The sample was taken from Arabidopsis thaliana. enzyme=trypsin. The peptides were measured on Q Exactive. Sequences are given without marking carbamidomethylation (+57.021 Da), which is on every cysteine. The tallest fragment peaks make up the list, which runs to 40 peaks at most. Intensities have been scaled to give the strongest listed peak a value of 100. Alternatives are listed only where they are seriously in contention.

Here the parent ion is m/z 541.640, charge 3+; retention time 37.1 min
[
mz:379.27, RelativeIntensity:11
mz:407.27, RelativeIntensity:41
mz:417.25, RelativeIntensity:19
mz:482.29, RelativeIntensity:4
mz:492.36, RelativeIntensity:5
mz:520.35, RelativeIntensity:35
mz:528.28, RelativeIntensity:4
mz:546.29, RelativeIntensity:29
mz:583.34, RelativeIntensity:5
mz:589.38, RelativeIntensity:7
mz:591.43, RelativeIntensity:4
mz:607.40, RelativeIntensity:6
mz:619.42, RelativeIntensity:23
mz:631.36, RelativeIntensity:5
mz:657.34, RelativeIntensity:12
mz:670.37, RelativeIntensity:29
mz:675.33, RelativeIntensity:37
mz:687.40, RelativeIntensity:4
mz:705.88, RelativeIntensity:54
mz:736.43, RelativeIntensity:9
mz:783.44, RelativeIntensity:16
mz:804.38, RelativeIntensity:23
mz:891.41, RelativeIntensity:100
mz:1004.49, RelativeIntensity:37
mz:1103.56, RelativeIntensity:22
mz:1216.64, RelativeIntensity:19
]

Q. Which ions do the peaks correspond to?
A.
379.27  a4
407.27  b4
417.25  y3
520.35  b5
528.28  y4-H2O
546.29  y4
591.43  a6
619.42  b6
657.34  y11++
675.33  y5
705.88  y12++
804.38  y6
891.41  y7
1004.49  y8
1103.56  y9
1216.64  y10

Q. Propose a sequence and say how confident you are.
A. IVPPLVISEEEIER, 0.99

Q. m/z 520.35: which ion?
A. The peak at m/z 520.35 belongs to b5, i.e. the first 5 residues (IVPPL), charge 1+.

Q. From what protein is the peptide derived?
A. Acetylornithine aminotransferase, chloroplastic/mitochondrial (WIN1, Q9M8M7), residues 431 to 444 (other genes whose proteins hold it: 3).